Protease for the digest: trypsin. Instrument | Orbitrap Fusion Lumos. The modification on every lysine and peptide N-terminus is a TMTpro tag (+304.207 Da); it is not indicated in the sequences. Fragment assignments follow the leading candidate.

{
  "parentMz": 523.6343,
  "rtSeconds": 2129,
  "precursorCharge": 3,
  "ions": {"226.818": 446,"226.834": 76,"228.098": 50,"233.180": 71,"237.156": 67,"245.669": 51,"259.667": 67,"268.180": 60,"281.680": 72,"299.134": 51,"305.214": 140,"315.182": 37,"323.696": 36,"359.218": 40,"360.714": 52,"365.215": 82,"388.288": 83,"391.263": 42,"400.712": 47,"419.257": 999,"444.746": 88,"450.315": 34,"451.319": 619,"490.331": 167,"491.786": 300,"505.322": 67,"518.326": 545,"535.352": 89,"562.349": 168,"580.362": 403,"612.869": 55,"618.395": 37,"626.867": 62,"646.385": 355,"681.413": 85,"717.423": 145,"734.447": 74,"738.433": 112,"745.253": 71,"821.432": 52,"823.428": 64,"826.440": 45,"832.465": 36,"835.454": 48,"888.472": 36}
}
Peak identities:
- y1 +K, 451.32
- y2 +E, 580.36
- y3 +T, 681.41
- y4 +G, 738.43
- b1 +N, 419.26
- b2 +V, 518.33
- b3 +Q, 646.39
- b4 +A, 717.42
- y2-H2O, 562.35
- y2-H2O++, 281.68
- y4-H2O++, 360.71
- y5-NH3, 835.45
- a1, 391.26
- a2, 490.33
- a3, 618.40
- intact tag, 305.21
Potential peptides: {"NVQANGTEK": "99%"}
Formula: C54[13C]14H115N15[15N]4O22; Calculated mass: 1567.8815 Da; Mass error: -0.3 ppm; Bonds covered: 8 of 8; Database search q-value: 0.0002